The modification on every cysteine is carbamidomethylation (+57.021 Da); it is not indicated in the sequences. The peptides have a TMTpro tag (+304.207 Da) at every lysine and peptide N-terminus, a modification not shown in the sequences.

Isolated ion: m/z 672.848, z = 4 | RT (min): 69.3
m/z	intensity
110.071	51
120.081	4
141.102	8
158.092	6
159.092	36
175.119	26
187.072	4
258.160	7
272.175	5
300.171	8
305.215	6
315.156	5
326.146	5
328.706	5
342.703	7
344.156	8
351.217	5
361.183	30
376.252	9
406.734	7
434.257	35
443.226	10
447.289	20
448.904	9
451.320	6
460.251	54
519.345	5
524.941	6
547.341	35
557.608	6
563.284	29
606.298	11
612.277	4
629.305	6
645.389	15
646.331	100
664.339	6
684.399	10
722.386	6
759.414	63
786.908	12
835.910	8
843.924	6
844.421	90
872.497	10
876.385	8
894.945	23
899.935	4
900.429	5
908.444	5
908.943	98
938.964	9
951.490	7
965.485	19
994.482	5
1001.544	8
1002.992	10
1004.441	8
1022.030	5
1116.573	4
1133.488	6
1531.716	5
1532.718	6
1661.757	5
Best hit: EIHQFNRDVEDEILWVGER [0.99]
Mods: only the fixed ones
Elemental formula: C113[13C]7H183N31[15N]2O37
Source protein: Spectrin beta chain, non-erythrocytic 1 (SPTBN1, Q01082)
Residues: 1486-1504
Organism: Homo sapiens
Observed mass: 2687.363 Da
Marked peaks:
110.071 imm. H
120.081 imm. F
158.092 y1-NH3
159.092 imm. W
175.119 y1
187.072 internal GE
272.175 internal LW-CO
300.171 internal LW
305.215 cleaved tag
315.156 y5-NH3(2+)
342.703 b3(2+)
344.156 y3-NH3
361.183 y3
406.734 b4(2+)
434.257 b1
443.226 y4-NH3
448.904 b8(3+)
460.251 y4
519.345 a2
524.941 b10(3+)
547.341 b2
563.284 b11(3+)
606.298 b12(3+)
629.305 y5-NH3
646.331 y5
664.339 b8-NH3(2+)
684.399 b3
722.386 b9(2+)
759.414 y6
786.908 b10(2+)
835.910 b11-NH3(2+)
844.421 b11(2+)
872.497 y7
899.935 b12-H2O(2+)
900.429 b12-NH3(2+)
908.943 b12(2+)
938.964 y15(2+)
965.485 b13(2+)
994.482 y16-NH3(2+)
1001.544 y8
1002.992 y16(2+)
1022.030 b14(2+)
1116.573 y9

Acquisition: Sample from Homo sapiens. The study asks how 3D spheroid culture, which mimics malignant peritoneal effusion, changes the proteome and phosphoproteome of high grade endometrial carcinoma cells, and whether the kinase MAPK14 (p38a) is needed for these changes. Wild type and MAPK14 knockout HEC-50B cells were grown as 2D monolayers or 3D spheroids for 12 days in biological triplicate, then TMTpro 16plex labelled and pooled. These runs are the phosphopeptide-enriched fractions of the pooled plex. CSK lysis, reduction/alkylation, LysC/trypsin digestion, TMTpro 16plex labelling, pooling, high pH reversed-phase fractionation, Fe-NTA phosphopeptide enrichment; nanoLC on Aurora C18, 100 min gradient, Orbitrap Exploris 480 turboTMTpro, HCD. Protease used: trypsin. Tandem mass spectra were obtained on Orbitrap Exploris 480 by means of HCD fragmentation.